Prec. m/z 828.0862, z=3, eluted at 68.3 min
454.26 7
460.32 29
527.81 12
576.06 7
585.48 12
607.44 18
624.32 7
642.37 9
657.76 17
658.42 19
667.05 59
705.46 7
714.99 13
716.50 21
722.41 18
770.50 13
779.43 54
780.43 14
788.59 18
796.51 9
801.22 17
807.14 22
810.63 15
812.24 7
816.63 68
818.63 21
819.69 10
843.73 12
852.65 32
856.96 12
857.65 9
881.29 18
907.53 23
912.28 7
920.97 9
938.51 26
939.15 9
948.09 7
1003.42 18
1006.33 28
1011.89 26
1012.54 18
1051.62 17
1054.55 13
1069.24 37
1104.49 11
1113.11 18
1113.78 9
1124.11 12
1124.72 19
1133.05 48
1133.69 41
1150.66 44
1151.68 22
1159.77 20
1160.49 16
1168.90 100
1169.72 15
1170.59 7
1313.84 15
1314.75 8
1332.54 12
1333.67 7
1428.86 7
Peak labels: 1168.90 (b21^2) | 667.05 (y11^2) | 779.43 (y7) | 1133.05 (b20^2) | 1150.66 (b11) | 1069.24 (b19^2) | 852.65 (b15^2) | 460.32 (y4) | 1006.33 (y18^2) | 938.51 (b9 or b17^2) | 907.53 (y8) | 1151.68 (b11 isotope) | 716.50 (y12^2) | 1159.77 (b21-H2O^2) | 881.29 (b16^2) | 788.59 (b14^2) | 722.41 (y6) | 607.44 (y5) | 1113.11 (y20^2) | 1051.62 (b10) | 657.76 (b12^2 or y11-H2O^2) | 1313.84 (b12) | 780.43 (y7 isotope) | 1054.55 (y9) | 714.99 (b13^2) | 770.50 (b7) | 1124.11 (b20-H2O^2) | 856.96 (y15^2) | 585.48 (y10^2) | 843.73 (b15-H2O^2) | 1332.54 (y11) | 527.81 (y9^2) | 642.37 (b6) | 920.97 (y16^2) | 1314.75 (b12 isotope) | 1333.67 (y11 isotope) | 1428.86 (b13) | 705.46 (y6-NH3) | 624.32 (b6-H2O) | 576.06 (b11^2)
Peptide candidates:
* AWTLGLKPAIVYDM[+15.9949]QGDFNQAK, moderate, 75%
* AWTLGIKPAIVYDM[+15.9949]QGDFNQAK, very low, 25%
Leucine and isoleucine cannot be told apart here.
Measured neutral mass: 2481.237 Da

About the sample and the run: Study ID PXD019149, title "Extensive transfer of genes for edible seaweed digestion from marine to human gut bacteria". This one is from Bacteroides thetaiotaomicron. Proteins were digested with trypsin. How were the spectra acquired? On LTQ Orbitrap Classic, using CID. Fragment m/z values are accurate only to about 0.5.